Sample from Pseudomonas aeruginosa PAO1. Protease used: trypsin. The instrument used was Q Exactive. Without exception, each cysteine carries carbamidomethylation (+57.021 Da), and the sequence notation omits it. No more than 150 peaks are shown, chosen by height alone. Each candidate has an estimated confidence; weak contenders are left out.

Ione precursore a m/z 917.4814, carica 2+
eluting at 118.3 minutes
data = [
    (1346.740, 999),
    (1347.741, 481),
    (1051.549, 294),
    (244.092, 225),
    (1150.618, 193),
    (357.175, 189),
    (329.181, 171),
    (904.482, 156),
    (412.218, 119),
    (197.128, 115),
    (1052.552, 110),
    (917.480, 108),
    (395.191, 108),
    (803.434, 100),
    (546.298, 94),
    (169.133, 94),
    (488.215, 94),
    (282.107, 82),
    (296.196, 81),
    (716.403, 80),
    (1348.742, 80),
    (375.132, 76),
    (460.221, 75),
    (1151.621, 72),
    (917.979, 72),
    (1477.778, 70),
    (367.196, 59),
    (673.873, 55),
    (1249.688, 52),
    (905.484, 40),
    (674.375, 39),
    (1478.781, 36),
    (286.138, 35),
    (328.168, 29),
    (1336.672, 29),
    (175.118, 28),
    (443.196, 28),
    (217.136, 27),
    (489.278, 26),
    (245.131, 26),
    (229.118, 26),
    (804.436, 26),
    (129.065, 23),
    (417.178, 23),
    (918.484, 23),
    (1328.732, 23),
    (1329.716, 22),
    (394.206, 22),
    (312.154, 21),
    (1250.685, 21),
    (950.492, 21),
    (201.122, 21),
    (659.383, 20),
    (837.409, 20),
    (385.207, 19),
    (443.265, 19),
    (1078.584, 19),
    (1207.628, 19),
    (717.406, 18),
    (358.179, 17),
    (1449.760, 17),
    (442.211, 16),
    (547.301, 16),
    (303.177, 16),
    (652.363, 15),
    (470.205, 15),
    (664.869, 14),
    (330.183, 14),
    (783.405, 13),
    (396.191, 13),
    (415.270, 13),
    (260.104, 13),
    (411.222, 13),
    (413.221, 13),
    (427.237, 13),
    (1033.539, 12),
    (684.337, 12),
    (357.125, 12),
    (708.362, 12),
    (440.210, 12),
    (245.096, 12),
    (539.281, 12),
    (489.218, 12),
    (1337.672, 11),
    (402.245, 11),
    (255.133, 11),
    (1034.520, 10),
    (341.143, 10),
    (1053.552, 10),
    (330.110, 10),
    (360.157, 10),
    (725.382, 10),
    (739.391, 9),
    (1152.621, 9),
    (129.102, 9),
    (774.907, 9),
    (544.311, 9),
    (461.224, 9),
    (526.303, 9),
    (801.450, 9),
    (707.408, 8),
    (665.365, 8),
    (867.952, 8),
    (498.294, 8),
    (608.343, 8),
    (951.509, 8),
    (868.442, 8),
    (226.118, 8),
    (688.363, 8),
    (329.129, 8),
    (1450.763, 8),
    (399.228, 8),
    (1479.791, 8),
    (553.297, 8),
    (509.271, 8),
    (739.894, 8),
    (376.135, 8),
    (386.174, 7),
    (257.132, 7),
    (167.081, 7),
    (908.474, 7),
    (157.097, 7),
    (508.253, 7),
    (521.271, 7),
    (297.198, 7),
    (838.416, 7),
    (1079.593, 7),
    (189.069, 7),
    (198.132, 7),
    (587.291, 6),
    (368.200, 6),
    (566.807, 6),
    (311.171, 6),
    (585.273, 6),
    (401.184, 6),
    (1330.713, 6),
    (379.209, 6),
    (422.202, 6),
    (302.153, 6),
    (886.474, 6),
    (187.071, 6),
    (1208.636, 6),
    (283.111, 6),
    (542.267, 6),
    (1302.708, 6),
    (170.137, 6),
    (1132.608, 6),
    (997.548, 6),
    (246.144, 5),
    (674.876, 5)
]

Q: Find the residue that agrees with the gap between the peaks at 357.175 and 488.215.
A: The observed gap, 131.040, agrees with the residue mass of methionine (M), 131.040.

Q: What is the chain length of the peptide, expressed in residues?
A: Its length is 18 residues.

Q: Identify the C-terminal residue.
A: R = arginine.

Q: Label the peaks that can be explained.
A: 175.118 = y1; 303.177 = y2; 402.245 = y3; 489.278 = y4; 546.298 = y5; 659.383 = y6; 716.403 = y7; 803.434 = y8; 904.482 = y9; 1051.549 = y10; 1150.618 = y11; 1249.688 = y12; 1346.740 = y13; 673.873 = y13++; 1477.778 = y14; 739.391 = y14++; 129.065 = b2; 244.092 = b3; 357.175 = b4; 488.215 = b5; 585.273 = b6; 684.337 = b7; 783.405 = b8; 886.474 = y9-H2O; 1033.539 = y10-H2O; 1034.520 = y10-NH3; 1132.608 = y11-H2O; 566.807 = y11-H2O++; 1328.732 = y13-H2O; 1329.716 = y13-NH3; 664.869 = y13-H2O++; 470.205 = b5-H2O; 329.181 = a4; 460.221 = a5; 908.474 = prec-H2O++; 917.480 = prec++; 169.133 = int. PV-CO; 187.071 = int. AD; 197.128 = int. PV; 201.122 = int. DL-CO; 217.136 = int. LM-CO; 229.118 = int. DL; 245.131 = int. LM; 296.196 = int. PVV; 328.168 = int. MPV; 360.157 = int. DLM; 427.237 = int. MPVV; 443.265 = int. PVVF; 544.311 = int. PVVFT; 170.137 = int. PV-CO isotope; 198.132 = int. PV isotope; 245.096 = b3 isotope; 297.198 = int. PVV isotope; 330.183 = a4 isotope; 358.179 = b4 isotope; 461.224 = a5 isotope; 489.218 = b5 isotope; 547.301 = y5 isotope; 665.365 = y13-H2O++ isotope; 674.375 = y13++ isotope; 674.876 = y13++ 2nd isotope; 717.406 = y7 isotope; 739.894 = y14++ isotope; 804.436 = y8 isotope; 905.484 = y9 isotope; 917.979 = prec++ isotope; 918.484 = prec++ 2nd isotope; 1052.552 = y10 isotope; 1053.552 = y10 2nd isotope; 1151.621 = y11 isotope; 1152.621 = y11 2nd isotope; 1250.685 = y12 isotope; 1330.713 = y13-NH3 isotope; 1347.741 = y13 isotope; 1348.742 = y13 2nd isotope; 1478.781 = y14 isotope; 1479.791 = y14 2nd isotope

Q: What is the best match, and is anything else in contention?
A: GADLMPVVFTSGIGSVQR
Match probability: 99%
Probably co-isolated: VGEVIEEKIESIEFGR [z=2] - 157.097 = b2; 286.138 = b3; 379.209 = y3; 385.207 = b4; 498.294 = b5; 508.253 = y4; 708.362 = y6; 837.409 = y7; 950.492 = y8; 997.548 = b9; 1078.584 = y9; 1207.628 = y10; 1336.672 = y11; 1449.760 = y12